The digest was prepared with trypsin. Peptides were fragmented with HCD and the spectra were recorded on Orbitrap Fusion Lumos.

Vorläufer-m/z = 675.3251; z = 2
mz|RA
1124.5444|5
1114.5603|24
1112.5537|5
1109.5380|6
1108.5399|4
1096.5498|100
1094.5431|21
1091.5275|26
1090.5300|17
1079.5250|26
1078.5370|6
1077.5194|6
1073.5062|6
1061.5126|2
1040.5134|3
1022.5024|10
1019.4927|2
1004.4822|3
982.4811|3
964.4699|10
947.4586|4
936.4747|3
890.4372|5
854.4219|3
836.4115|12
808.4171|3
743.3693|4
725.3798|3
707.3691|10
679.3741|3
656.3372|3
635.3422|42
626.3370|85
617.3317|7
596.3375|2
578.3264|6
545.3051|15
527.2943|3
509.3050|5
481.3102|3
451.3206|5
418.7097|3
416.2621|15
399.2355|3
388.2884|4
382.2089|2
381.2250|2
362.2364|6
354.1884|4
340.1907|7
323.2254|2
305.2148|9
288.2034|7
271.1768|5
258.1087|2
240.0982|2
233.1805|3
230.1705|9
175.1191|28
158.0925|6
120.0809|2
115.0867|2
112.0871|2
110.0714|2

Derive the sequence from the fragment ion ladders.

The neutral mass of the precursor (m/z 675.3251, 2+) is 1348.636 Da.

y ions read from the C-terminal end; the starting point is water plus a proton (19.018):
y1 175.1191: +156.1013 = R
y2 288.2034: +113.0843 = L/I
y3 416.2621: +128.0587 = Q
y4 545.3051: +129.0430 = E
Last y ion to MH+: 804.34 = unidentified residues

Start at 1.007 (a proton) and follow the b series from the N-terminus:
b1 362.2364: +361.2291 = G with the terminal +304.21
b2 509.3050: +147.0686 = F

Given the precursor mass, the b ion at 509.3050 and the y ion at 545.3051 break bonds that are 296.04 apart: unidentified residues

Partial sequence: [TMTpro]-GF[296.04]EQLR. Mass does not tell L from I, so L stands for either.

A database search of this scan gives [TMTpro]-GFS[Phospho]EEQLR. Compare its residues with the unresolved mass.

296.04: S[Phospho]E, 296.041 by calculation
The whole peptide comes to 1348.635 Da, against 1348.636 measured.

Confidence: confident
Matched peaks: R-NH3 immonium (112.0871), F immonium (120.0809), y1-NH3+ (158.0925), y1+ (175.1191), y2-NH3+ (271.1768), y2+ (288.2034), intact tag (305.2148), b1+ (362.2364), y3-NH3+ (399.2355), y3+ (416.2621), a2+ (481.3102), b2+ (509.3050), y4-H2O+ (527.2943), y4+ (545.3051), b3-H3PO4+ (578.3264), parent-H3PO4++ (626.3370), y5-H2O+ (656.3372), b4-H3PO4+ (707.3691), y6-H3PO4+ (743.3693), b5-H3PO4+ (836.4115), y7-H3PO4+ (890.4372), b6-H3PO4+ (964.4699)